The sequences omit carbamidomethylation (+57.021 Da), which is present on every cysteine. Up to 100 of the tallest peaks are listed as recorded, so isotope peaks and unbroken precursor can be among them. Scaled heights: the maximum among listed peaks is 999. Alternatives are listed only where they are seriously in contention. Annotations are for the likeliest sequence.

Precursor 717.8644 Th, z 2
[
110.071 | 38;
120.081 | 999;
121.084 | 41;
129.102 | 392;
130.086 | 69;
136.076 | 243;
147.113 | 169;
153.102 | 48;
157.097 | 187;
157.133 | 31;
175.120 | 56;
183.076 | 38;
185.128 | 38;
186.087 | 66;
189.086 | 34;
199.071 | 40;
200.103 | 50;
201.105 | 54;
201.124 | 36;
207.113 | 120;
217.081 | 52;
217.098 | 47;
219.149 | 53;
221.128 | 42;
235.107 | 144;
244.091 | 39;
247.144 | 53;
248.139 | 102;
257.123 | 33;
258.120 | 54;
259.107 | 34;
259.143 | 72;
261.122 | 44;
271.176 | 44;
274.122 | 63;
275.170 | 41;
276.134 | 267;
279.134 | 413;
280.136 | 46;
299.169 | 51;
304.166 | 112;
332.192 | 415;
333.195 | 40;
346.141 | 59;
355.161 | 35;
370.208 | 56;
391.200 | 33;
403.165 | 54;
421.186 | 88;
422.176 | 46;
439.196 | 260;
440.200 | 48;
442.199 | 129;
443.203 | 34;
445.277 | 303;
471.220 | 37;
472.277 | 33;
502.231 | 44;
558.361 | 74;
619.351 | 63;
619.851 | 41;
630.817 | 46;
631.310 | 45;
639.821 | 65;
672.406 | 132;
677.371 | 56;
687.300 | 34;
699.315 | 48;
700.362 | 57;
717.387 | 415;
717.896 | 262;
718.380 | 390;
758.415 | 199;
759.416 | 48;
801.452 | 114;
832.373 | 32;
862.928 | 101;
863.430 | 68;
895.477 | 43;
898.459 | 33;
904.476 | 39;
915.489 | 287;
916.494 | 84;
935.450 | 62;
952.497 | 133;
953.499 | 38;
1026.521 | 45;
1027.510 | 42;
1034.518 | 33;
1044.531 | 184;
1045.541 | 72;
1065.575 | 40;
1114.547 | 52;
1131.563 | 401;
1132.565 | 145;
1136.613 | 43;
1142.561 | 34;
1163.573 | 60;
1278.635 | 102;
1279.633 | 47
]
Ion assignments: 147.113 -> y1 +K, 275.170 -> y2 +Q, 332.192 -> y3 +G, 445.277 -> y4 +L, 558.361 -> y5 +I, 672.406 -> y6 +N, 801.452 -> y7 +E, 915.489 -> y8 +N, 1044.531 -> y9 +E, 1131.563 -> y10 +S, 1278.635 -> y11 +F, 639.821 -> y11++, 157.097 -> b2 +GV, 304.166 -> b3 +F, 391.200 -> b4 +S, 130.086 -> y1-NH3, 898.459 -> y8-NH3, 1026.521 -> y9-H2O, 1027.510 -> y9-NH3, 1114.547 -> y10-NH3, 630.817 -> y11-H2O++, 631.310 -> y11-NH3++, 502.231 -> b5-H2O, 129.102 -> a2, 186.087 -> internal GQ, 189.086 -> internal SE-CO, 199.071 -> internal SE-H2O, 207.113 -> internal FS-CO, 217.081 -> internal SE, 217.098 -> internal FS-H2O, 219.149 -> internal VF-CO, 235.107 -> internal FS, 244.091 -> internal EN, 247.144 -> internal VF, 299.169 -> internal LGQ, 471.220 -> internal NENI, 120.081 -> immonium F, 121.084 -> immonium F 13C, 333.195 -> y3 13C, 916.494 -> y8 13C, 1045.541 -> y9 13C, 1132.565 -> y10 13C, 1279.633 -> y11 13C
Hits:
1) GVFSENENILGQK	0.99
Formula: C62H99N17O22 | Calculated monoisotopic mass: 1433.7151 Da | Cleavages seen: 11 of 12 | Source protein: Presequence protease, mitochondrial (PSYICH_LOCUS6277, A0A9P0CNM9) | Protein positions: 210-222 | Precursor neutral mass: 1433.714 Da | Residues whose order the peaks leave open: G1-V2

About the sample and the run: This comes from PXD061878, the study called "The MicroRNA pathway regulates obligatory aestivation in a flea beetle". Sample species: Psylliodes chrysocephalus. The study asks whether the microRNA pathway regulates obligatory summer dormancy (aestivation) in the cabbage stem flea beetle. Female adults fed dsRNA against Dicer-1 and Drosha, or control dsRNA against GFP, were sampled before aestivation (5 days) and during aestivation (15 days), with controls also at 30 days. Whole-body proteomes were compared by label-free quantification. Recorded for this sample: material: whole body, adult females (pool of 4). Digestion was done with trypsin. Spectra were acquired by HCD fragmentation; the instrument was Q Exactive.